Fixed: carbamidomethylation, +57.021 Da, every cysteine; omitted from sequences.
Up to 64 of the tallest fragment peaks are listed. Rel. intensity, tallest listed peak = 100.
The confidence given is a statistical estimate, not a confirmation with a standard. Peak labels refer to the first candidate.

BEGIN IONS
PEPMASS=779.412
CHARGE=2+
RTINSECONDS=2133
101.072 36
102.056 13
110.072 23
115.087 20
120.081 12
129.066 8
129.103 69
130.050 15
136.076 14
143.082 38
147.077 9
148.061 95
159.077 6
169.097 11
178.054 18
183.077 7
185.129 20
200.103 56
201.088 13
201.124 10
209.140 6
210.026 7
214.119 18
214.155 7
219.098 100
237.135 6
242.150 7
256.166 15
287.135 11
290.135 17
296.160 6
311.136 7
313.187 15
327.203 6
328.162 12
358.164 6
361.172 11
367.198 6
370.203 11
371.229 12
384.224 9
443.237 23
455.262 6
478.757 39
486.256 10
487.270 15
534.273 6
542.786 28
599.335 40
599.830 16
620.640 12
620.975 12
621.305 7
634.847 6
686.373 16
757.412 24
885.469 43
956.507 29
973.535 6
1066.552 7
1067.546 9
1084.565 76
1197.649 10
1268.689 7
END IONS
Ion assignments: [(148.061, "y1 +E"), (219.098, "y2 +A"), (290.135, "y3 +A"), (361.172, "y4 +A"), (371.229, "b3 +KIE"), (486.256, "b4 +D"), (599.335, "b5 +L"), (686.373, "b6 +S"), (757.412, "b7 +A"), (885.469, "b8 +Q"), (443.237, "b8++"), (956.507, "b9 +A"), (478.757, "b9++"), (1084.565, "b10 +Q"), (542.786, "b10++"), (1197.649, "b11 +I"), (1268.689, "b12 +A"), (634.847, "b12++"), (130.050, "y1-H2O"), (201.088, "y2-H2O"), (370.203, "b7-H2O++"), (1066.552, "b10-H2O"), (1067.546, "b10-NH3"), (534.273, "b10-NH3++"), (115.087, "internal-AA-CO"), (143.082, "internal-AA"), (159.077, "internal-SA"), (185.129, "internal-IA"), (200.103, "internal-AQ"), (201.124, "internal-LS"), (214.119, "internal-AAA"), (214.155, "internal-QI-CO"), (242.150, "internal-QI"), (256.166, "internal-IAA"), (287.135, "internal-SAQ"), (313.187, "internal-AQI"), (327.203, "internal-IAAA"), (328.162, "internal-QAQ"), (358.164, "internal-IED"), (384.224, "internal-AQIA"), (101.072, "Q immonium"), (102.056, "E immonium")]
Peptide call: KIEDLSAQAQIAAAE - very strong
Modified residues: none
Formula: C66H112N18O25
Explained intensity: 77%
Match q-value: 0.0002
Stretches of unproven order: K1-E3

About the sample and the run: Source organism: Macrostomum lignano. Experimental condition: strain: DV1; material: tail tissue; extract: deglycosylated. Digestion of the proteins employed Lys-N. How were the spectra acquired? On Q Exactive, using HCD.